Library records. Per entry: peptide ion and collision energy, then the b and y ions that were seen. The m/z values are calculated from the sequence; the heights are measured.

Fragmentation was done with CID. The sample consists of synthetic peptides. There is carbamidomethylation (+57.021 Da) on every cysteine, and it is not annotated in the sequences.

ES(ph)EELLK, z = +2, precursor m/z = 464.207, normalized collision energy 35
260.197: 100.0 y2
373.281: 77.0 y3
147.113: 65.0 y1
502.324: 26.0 y4
631.366: 8.0 y5
781.302: 3.0 b6
297.048: 2.0 b2
555.133: 2.0 b4
668.217: 1.0 b5
798.365: 1.0 y6

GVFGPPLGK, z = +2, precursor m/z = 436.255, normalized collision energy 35
358.211: 100.0 y7^2
715.414: 59.0 y7
511.324: 29.0 y5
568.345: 29.0 y6
361.187: 20.0 b4
157.097: 12.0 b2
304.166: 11.0 b3
668.377: 3.0 b7
204.134: 2.0 y2

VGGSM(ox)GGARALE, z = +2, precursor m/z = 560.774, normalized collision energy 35
487.248: 100.0 b11^2
673.363: 66.0 y7
430.706: 45.0 b10^2
482.729: 29.0 y10^2
860.404: 25.0 b10
488.283: 21.0 y4
511.240: 21.0 y11^2
789.367: 19.0 b9
820.398: 19.0 y8
973.488: 18.0 b11
616.341: 16.0 y6
261.145: 12.0 y2
395.187: 9.0 b9^2
448.186: 8.0 b5
1021.473: 8.0 y11
964.452: 7.0 y10
410.703: 6.0 y8^2
454.219: 6.0 y9^2
633.266: 5.0 b8
907.430: 5.0 y9
301.151: 4.0 b4
505.208: 4.0 b6
332.182: 3.0 y3
214.119: 2.0 b3

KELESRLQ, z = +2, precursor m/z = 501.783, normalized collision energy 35
745.420: 100.0 y6
874.463: 86.0 y7
632.336: 33.0 y5
856.489: 15.0 b7
428.748: 10.0 b7^2
371.229: 9.0 b3
258.145: 8.0 b2
437.735: 7.0 y7^2
260.160: 5.0 y2
372.206: 5.0 b6^2
416.262: 5.0 y3
743.405: 5.0 b6
147.076: 2.0 y1
373.214: 1.0 y6^2

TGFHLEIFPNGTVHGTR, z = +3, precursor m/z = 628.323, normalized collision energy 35
470.247: 100.0 y4
945.483: 54.0 b8
798.414: 28.0 b7
938.480: 25.0 y9
543.278: 20.0 y10^2
599.820: 18.0 y11^2
727.385: 16.0 y7
556.288: 15.0 b5
569.315: 14.0 y5
664.341: 14.0 y12^2
720.883: 14.0 y13^2
333.188: 13.0 y3
775.891: 12.0 b14^2
841.427: 12.0 y8
685.330: 10.0 b6
789.413: 10.0 y14^2
607.304: 9.0 b11^2
670.363: 8.0 y6
443.204: 7.0 b4
235.627: 4.0 y4^2
364.196: 4.0 y7^2
521.771: 4.0 b9^2
285.161: 3.0 y5^2
657.828: 3.0 b12^2
804.402: 3.0 b15^2
421.217: 2.0 y8^2
473.245: 2.0 b8^2
578.793: 2.0 b10^2
854.926: 2.0 b16^2
1156.579: 2.0 b10
335.685: 1.0 y6^2
399.711: 1.0 b7^2
707.362: 1.0 b13^2
1085.549: 1.0 y10
1314.648: 1.0 b12